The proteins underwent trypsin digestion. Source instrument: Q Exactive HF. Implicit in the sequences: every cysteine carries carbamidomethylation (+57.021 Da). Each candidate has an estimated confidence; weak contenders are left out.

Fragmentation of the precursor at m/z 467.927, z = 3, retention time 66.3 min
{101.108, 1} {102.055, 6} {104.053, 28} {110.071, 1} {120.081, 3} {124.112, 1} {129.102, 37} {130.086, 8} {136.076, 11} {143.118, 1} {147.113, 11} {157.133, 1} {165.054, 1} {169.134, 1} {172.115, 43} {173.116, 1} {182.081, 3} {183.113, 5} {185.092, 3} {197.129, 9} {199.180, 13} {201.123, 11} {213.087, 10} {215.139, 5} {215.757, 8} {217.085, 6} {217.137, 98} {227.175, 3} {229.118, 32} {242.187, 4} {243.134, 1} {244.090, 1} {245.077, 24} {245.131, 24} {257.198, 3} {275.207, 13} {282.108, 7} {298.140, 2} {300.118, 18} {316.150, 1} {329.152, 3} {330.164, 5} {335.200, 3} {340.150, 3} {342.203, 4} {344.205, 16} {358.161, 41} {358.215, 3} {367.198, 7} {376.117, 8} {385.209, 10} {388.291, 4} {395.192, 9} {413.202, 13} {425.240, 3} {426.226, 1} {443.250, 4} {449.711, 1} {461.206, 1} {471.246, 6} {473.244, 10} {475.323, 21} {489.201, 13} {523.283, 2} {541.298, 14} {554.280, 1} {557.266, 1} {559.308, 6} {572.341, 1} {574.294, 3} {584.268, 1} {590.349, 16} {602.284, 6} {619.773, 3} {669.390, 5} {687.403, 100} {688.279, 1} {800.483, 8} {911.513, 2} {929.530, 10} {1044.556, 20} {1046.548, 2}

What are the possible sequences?
MIIDEIPDSLKK (confidence 0.99)

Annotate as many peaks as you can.
y6 687.403
a2 217.137
IDE internal 358.161
y1-H2O 129.102
ID internal 229.118
immonium M 104.053
b2 245.131
DE internal 245.077
y4 475.323
y9 1044.556
PDS internal 300.118
y6^2 344.205
y5 590.349
PDSLK internal 541.298
y2 275.207
II-CO internal 199.180
IPDS internal 413.202
SL internal 201.123
y1 147.113
b4 473.244
PD internal 213.087
y8 929.530
y1-NH3 130.086
y7 800.483
PDS-H2O internal 282.108
immonium E 102.055
IIDE internal 471.246
b5 602.284
EI-CO internal 215.139
y6-H2O 669.390
SL-H2O internal 183.113
IID internal 342.203
y3 388.291
LK internal 242.187
IDE-H2O internal 340.150
y2-H2O 257.198
PD-CO internal 185.092
II internal 227.175
b3 358.215
y6-H2O^2 335.200
y8-H2O 911.513
DSL-H2O internal 298.140
EI internal 243.134
y5-H2O 572.341
immonium K 101.108
b5-H2O 584.268
DSL internal 316.150